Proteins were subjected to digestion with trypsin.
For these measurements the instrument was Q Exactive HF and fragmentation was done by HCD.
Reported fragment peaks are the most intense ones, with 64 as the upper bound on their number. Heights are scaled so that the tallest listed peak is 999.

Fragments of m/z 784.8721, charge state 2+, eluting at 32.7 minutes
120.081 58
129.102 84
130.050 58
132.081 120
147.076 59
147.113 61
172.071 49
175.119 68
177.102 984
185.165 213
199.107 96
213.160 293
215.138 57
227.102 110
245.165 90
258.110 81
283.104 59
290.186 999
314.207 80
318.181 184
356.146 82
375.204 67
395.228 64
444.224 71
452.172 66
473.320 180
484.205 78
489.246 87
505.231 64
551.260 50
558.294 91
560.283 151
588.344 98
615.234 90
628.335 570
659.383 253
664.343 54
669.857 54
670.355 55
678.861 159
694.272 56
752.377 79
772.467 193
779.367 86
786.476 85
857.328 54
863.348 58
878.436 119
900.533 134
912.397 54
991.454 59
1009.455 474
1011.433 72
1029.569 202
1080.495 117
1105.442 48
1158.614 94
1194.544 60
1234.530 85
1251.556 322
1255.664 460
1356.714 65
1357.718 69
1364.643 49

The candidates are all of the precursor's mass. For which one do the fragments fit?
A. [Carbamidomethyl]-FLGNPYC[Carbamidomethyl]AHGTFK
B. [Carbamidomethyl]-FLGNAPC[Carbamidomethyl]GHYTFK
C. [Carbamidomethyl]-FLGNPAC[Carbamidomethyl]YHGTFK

B fits best. Count the b and y ions that match: 9 for A, 15 for B and 11 for C.

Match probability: 85%
Fragment assignments: imm F 120.081, y1-H2O 129.102, y1 147.113, int GN 172.071, a1 177.102, a2 290.186, b2 318.181, b3 375.204, y3 395.228, int PC[Carbamidomethyl]GH 452.172, b4 489.246, y8(2+) 505.231, y4 558.294, b5 560.283, int PC[Carbamidomethyl]GHY 615.234, y6 752.377, y7 912.397, y8-H2O 991.454, y8 1009.455, y9 1080.495, y10 1194.544, y11-NH3 1234.530, y11 1251.556, y12 1364.643